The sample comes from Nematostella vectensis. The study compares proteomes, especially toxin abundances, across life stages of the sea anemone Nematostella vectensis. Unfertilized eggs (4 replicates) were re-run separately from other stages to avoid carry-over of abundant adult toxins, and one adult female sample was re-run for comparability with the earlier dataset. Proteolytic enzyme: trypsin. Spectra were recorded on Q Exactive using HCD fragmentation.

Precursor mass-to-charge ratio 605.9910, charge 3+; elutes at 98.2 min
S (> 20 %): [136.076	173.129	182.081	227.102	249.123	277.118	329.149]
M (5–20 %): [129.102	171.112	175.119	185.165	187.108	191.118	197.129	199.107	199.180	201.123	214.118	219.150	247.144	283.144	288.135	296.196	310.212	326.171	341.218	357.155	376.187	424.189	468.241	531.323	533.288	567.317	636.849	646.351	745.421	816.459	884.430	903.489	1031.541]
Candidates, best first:
  FAPEVAAVQSAVDDLKR, fairly confident, 90%
Modified residues: none; Error: -0.8 ppm; Cleavages seen: 9 of 16; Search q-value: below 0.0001; From protein: 5'-nucleotidase (NEMVEDRAFT_v1g184899, A7S2K3); Taxon: Nematostella vectensis; Measured neutral mass: 1814.951 Da; Order not shown by the fragments: F1-A2, P3-V5, A6-V8, D14-K16
Ion assignments:
y1	175.119
y4	531.323
y5	646.351
y6	745.421
y7	816.459
y8	903.489
y9	1031.541
y12++	636.849
y15+++	533.288
a2	191.118